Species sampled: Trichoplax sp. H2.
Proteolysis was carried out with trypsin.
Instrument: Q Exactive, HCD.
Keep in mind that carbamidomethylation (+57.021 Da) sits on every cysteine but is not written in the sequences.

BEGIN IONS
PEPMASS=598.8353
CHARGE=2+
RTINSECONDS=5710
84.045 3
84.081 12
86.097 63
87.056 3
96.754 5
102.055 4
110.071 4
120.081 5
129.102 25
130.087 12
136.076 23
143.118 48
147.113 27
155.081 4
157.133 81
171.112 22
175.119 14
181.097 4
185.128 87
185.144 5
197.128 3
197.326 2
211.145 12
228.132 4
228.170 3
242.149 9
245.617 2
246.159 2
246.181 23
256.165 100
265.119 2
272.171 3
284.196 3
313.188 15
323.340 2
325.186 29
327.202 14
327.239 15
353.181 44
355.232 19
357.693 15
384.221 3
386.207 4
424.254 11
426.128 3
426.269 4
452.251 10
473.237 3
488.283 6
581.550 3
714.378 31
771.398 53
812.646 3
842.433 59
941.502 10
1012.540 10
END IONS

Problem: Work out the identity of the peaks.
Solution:
147.113	y1
246.181	y2
488.283	y4
714.378	y6
357.693	y6++
771.398	y7
386.207	y7++
842.433	y8
941.502	y9
1012.540	y10
185.128	b2
256.165	b3
355.232	b4
426.269	b5
129.102	y1-H2O
130.087	y1-NH3
157.133	a2
228.170	a3
327.239	a4
143.118	internal-AV-CO
155.081	internal-GP
171.112	internal-AV
228.132	internal-QV
242.149	internal-AVA
284.196	internal-IAV
325.186	internal-VAGP
84.045	imm(E-H2O)
84.081	imm(K-NH3)
86.097	imm(L/I)
87.056	imm(N)
102.055	imm(E)

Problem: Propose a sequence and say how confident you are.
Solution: AIAVAGPENQVK (secure)

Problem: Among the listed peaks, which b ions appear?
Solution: b2, b3, b4 and b5.